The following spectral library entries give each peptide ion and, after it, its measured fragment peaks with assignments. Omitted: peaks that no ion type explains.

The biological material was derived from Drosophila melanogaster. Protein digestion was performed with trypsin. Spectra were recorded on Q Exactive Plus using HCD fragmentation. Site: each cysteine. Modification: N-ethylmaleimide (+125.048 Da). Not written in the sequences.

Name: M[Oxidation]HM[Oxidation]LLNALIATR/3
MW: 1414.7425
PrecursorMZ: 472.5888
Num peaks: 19
110.072 14 Imm-H
158.092 8 y1-NH3
175.119 25 y1
199.181 27 int LL-CO
227.175 8 int LL
276.166 8 y2
347.204 56 y3
386.677 8 b6++
422.196 20 b7++
432.136 7 b3
460.288 100 y4
545.221 28 b4
573.372 25 y5
644.408 16 y6
658.306 12 b5
758.451 13 y7
772.348 15 b6
779.388 11 b7-CH4SO
843.385 26 b7
Probability: 0.99

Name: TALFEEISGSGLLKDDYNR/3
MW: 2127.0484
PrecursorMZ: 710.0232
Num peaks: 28
173.092 77 b2
173.129 10 int IS-CO
175.119 19 y1
199.181 26 int LL-CO
201.124 12 int IS
227.176 13 int LL
233.165 24 int LF-CO
259.093 12 int EE
261.160 15 int LF
277.119 17 int FE
286.176 45 b3
406.161 20 int FEE
452.226 21 y3
567.252 15 y4
619.314 15 y11++
662.829 64 y12++
682.280 17 y5
719.371 49 y13++
774.887 12 y14-H2O++
783.892 54 y14++
810.374 20 y6
839.407 19 y15-H2O++
848.413 99 y15++
921.947 100 y16++
978.488 39 y17++
1093.565 13 y9
1237.616 12 y11
1324.649 31 y12
Probability: 0.99